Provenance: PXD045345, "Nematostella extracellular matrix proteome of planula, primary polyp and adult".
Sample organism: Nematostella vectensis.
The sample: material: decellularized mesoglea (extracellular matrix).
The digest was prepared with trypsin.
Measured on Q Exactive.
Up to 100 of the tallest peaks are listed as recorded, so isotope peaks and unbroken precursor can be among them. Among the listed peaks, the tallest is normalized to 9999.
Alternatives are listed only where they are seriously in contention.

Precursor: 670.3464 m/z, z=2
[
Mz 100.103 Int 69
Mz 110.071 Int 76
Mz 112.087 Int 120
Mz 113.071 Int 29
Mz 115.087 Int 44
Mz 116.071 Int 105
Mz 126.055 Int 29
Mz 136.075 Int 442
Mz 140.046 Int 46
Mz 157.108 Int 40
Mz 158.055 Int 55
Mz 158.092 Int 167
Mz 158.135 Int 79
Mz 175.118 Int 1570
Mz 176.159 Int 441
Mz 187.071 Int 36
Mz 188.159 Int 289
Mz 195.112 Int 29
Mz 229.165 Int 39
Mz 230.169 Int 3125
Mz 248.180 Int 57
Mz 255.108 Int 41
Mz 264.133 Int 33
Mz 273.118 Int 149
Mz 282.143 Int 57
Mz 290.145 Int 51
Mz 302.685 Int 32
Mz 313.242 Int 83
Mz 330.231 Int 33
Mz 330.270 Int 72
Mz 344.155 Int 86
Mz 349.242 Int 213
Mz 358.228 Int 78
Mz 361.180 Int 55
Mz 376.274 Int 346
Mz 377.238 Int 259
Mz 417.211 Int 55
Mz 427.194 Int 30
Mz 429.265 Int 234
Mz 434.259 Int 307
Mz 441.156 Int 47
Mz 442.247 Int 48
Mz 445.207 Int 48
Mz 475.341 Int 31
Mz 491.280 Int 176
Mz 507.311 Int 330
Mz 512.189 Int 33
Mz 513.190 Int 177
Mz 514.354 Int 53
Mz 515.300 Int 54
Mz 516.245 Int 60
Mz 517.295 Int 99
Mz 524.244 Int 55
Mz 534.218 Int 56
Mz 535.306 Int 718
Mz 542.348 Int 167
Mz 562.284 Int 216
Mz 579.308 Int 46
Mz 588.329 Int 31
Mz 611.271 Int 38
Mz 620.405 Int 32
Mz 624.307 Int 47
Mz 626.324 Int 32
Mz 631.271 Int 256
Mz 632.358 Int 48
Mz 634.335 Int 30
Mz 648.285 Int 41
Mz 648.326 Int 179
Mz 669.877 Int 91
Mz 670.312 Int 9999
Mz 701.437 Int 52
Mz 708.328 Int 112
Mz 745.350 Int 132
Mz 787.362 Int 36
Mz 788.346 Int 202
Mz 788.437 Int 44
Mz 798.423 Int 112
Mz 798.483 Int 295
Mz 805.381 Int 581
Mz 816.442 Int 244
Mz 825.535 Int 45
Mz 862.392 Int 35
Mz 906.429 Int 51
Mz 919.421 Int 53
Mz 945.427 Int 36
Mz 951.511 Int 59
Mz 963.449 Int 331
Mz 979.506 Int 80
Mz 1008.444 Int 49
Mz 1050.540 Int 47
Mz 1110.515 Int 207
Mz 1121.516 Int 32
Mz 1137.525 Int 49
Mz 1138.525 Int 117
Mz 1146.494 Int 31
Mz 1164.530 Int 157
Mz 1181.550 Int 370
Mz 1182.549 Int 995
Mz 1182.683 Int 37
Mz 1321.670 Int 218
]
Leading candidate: [TMT6plex]-FGTPPSYADR - confident
Modifications: a TMT 6/10/11-plex tag on the N-terminus
Precursor mass error: +0.9 ppm
Share of listed intensity explained: 36%
Taxon: Nematostella vectensis
Neutral mass: 1338.678 Da
Residues the ladder does not order: none
Peak annotations: 112.09 -> imm R-NH3, 136.08 -> imm Y, 157.11 -> y1-H2O+, 158.09 -> y1-NH3+, 175.12 -> y1+, 230.17 -> cleaved tag, 264.13 -> internal-PPS-H2O, 273.12 -> y2-NH3+, 282.14 -> internal-PPS, 290.15 -> y2+, 344.16 -> y3-NH3+, 349.24 -> a1+, 361.18 -> y3+, 377.24 -> b1+, 434.26 -> b2+, 445.21 -> y8-NH3++, 507.31 -> a3+, 516.25 -> internal-PPSYA, 517.30 -> b3-H2O+, 524.24 -> y4+, 534.22 -> internal-PSYAD, 535.31 -> b3+, 611.27 -> y5+, 631.27 -> internal-PPSYAD, 632.36 -> b4+, 708.33 -> y6+, 805.38 -> y7+, 816.44 -> b6+, 906.43 -> y8+, 951.51 -> a7+, 963.45 -> y9+, 979.51 -> b7+, 1050.54 -> b8+